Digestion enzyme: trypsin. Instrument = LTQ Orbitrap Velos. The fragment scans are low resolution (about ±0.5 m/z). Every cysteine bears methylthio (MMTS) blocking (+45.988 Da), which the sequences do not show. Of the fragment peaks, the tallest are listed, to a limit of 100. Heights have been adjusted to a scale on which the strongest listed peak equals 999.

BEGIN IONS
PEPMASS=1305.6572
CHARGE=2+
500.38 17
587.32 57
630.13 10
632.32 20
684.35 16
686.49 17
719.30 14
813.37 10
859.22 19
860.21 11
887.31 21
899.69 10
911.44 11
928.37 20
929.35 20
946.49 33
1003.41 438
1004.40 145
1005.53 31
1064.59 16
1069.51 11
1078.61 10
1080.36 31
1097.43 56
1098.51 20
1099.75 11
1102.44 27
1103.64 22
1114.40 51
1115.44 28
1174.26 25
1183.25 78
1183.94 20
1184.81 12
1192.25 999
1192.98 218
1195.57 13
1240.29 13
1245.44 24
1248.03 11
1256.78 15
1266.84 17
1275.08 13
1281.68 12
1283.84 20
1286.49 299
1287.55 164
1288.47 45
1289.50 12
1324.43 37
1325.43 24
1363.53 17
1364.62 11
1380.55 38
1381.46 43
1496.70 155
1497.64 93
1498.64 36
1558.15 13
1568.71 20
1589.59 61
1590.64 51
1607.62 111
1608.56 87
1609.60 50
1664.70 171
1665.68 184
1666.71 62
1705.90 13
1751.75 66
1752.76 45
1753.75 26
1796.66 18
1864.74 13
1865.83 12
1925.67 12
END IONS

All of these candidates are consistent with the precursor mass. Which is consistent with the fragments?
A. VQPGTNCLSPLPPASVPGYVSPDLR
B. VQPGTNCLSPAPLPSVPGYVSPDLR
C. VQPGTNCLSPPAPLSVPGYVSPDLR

VQPGTNCLSPAPLPSVPGYVSPDLR, listed as B. Per candidate, the matched b and y ions number 14 for A, 17 for B and 14 for C.

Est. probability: 0.99
Marked peaks: y(5) at 587.32; y(9) at 1003.41; y(10) +V at 1102.44; y(12) +PS at 1286.49; y(14) +PL at 1496.70; y(16) +PA at 1664.70; y(17) +S at 1751.75; y(23) 2+ at 1192.25; b(9) at 946.49; b(11) +PA at 1114.40; b(13) +PL at 1324.43; b(16) +PSV at 1607.62; b(9)-NH3 at 929.35; b(11)-NH3 at 1097.43; b(16)-H2O at 1589.59; y(9) 13C at 1004.40; b(11)-NH3 13C at 1098.51; b(11) 13C at 1115.44; y(12) 13C at 1287.55; b(13) 13C at 1325.43; y(14) 13C at 1497.64; b(16) 13C at 1608.56; y(16) 13C at 1665.68; y(17) 13C at 1752.76